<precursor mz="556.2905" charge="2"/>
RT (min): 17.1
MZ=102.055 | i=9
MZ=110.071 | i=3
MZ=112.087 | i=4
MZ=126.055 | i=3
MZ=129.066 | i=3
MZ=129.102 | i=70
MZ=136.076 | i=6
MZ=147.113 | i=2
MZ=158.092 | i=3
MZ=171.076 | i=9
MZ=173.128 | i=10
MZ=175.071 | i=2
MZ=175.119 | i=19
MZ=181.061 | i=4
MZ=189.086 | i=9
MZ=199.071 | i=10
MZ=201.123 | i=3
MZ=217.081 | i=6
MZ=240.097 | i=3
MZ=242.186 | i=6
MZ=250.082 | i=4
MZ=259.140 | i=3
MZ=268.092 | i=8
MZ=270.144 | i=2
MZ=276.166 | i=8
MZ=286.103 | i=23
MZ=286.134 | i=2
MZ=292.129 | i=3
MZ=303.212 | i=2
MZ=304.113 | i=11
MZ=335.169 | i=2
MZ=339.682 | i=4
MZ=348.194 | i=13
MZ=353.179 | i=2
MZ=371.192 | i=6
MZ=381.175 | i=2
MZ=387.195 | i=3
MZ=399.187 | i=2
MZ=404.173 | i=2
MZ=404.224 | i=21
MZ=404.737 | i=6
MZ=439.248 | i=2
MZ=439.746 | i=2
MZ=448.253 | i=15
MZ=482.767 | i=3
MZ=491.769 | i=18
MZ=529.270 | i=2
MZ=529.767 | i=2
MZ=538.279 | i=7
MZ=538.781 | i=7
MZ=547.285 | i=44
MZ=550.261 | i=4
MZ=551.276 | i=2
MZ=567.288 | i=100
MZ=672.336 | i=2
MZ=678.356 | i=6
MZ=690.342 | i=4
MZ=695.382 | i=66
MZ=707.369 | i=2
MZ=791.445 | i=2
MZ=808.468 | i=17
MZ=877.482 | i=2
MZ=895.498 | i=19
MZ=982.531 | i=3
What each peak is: y1 (175.119); y2 (276.166); y3 (404.224); y4 (567.288); y5 (695.382); y5²⁺ (348.194); y6 (808.468); y6²⁺ (404.737); y7 (895.498); y7²⁺ (448.253); y8 (982.531); y8²⁺ (491.769); b2 (217.081); b3 (304.113); y1-NH3 (158.092); y2-NH3 (259.140); y3-NH3 (387.195); y4-NH3 (550.261); y5-NH3 (678.356); y5-NH3²⁺ (339.682); y6-NH3 (791.445); y7-H2O (877.482); y7-H2O²⁺ (439.248); y8-H2O²⁺ (482.767); b2-H2O (199.071); b3-H2O (286.103); b4-H2O (399.187); b6-H2O (690.342); a1 (102.055); a2 (189.086); precursor-H2O²⁺ (547.285); SL-CO internal (173.128); SS internal (175.071); SL internal (201.123); LK internal (242.186); YQ internal (292.129); immonium R-NH3 (112.087); immonium Y (136.076)
Leading candidate: ESSLKYQTR
Est. probability: 0.99
Chemical formula: C47H78N14O17; Precursor mass error: -0.4 ppm; Cleavages seen: 8 of 8; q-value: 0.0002; Source protein: Mitotic checkpoint protein BUB3 (BUB3, O43684); Location: 175-183; Organism: Homo sapiens

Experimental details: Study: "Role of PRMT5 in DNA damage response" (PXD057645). This sample is of Homo sapiens origin. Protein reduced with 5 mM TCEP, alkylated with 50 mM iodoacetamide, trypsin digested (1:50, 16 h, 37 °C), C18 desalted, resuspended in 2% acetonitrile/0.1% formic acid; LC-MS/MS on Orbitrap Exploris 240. For digestion, trypsin was used. MS instrument: Orbitrap Exploris 240 | fragmentation: HCD.